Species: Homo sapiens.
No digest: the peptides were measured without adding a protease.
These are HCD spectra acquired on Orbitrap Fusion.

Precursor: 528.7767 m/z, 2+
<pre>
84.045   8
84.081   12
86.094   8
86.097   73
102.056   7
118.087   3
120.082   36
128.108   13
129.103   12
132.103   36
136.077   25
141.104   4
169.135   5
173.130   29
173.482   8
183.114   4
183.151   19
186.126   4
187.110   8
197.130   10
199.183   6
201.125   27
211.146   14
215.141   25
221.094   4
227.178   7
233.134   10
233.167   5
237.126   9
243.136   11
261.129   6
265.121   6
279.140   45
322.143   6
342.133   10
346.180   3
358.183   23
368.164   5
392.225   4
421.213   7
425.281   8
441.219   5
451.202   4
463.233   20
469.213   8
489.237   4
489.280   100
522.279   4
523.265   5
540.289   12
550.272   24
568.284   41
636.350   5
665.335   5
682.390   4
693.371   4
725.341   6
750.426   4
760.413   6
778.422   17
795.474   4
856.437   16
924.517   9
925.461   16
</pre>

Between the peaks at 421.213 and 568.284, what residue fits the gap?
The peaks are 147.071 apart, matching phenylalanine (F) with residue mass 147.068.

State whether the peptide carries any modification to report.
Yes. Modification list: oxidation on M8.

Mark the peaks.
132.10 y1 +L; 279.14 y2 +M[Oxidation]; 392.23 y3 +I; 489.28 y4 +P; 636.35 y5 +F; 693.37 y6 +G; 856.44 y7 +Y; 201.13 b2 +VT; 421.21 b4 +YG; 568.28 b5 +F; 665.34 b6 +P; 778.42 b7 +I; 925.46 b8 +M[Oxidation]; 215.14 y2-64; 261.13 y2-18; 425.28 y4-64; 183.11 b2-18; 346.18 b3-18; 550.27 b5-18; 760.41 b7-18; 173.13 a2; 540.29 a5; 750.43 a7; 183.15 int. PI-28; 211.15 int. PI; 221.09 int. YG; 237.13 int. TY-28; 265.12 int. TY; 322.14 int. TYG; 358.18 int. PIM[Oxidation]; 368.16 int. YGF; 469.21 int. TYGF; 86.10 imm. L/I; 120.08 imm. F; 136.08 imm. Y

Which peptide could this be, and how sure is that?
VTYGFPIM[Oxidation]L
Match confidence: confident

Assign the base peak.
The m/z 489.280 peak is y4, meaning the last 4 residues (PIML), charge 1+.